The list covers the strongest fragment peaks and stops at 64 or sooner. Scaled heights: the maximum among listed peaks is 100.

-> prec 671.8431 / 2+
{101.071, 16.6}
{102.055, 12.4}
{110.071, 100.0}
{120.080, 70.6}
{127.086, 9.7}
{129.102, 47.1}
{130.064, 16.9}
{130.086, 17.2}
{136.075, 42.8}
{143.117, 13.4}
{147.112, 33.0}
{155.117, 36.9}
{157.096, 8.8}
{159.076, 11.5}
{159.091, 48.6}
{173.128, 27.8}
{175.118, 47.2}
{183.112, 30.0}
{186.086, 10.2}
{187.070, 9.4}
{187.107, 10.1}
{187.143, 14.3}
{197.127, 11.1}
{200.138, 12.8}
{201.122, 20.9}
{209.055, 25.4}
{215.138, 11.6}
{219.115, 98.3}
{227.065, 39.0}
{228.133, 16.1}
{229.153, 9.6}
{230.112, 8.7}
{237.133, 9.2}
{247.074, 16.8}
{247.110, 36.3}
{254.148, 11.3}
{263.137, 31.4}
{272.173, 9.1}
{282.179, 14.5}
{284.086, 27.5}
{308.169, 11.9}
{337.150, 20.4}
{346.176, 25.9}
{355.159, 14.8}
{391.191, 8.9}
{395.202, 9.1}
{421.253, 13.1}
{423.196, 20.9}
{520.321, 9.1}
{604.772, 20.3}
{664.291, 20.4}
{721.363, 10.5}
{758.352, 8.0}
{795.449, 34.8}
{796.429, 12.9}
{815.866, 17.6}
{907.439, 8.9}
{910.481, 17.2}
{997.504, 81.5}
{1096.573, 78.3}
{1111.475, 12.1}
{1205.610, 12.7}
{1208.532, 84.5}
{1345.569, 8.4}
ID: M[Oxidation]VVSDFQVFVR
Estimated confidence: 99%
Close rivals: none
Chemical formula: C61H95N15O17S | Precursor error: -2.6 ppm | Intensity explained: 36% | Bond coverage: 7 of 10 | From protein: Monoglyceride lipase (Mgll, O35678) | Location: 88-98 | Precursor neutral mass: 1341.672 Da
Ions assigned: 101.07 -> immonium Q | 120.08 -> immonium F | 175.12 -> y1 | 183.11 -> b2-CH4SO | 219.12 -> a2 | 247.11 -> b2 | 282.18 -> b3-CH4SO | 346.18 -> b3 | 421.25 -> y3 | 520.32 -> y4 | 795.45 -> y6 | 910.48 -> y7 | 997.50 -> y8 | 1096.57 -> y9

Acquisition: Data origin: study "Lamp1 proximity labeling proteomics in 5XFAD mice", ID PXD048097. Organism: Mus musculus. Sample conditions: treatment: proximity labeling with Lamp1 bait. Digestion enzyme: trypsin. Acquisition details: instrument Q Exactive, fragmentation HCD.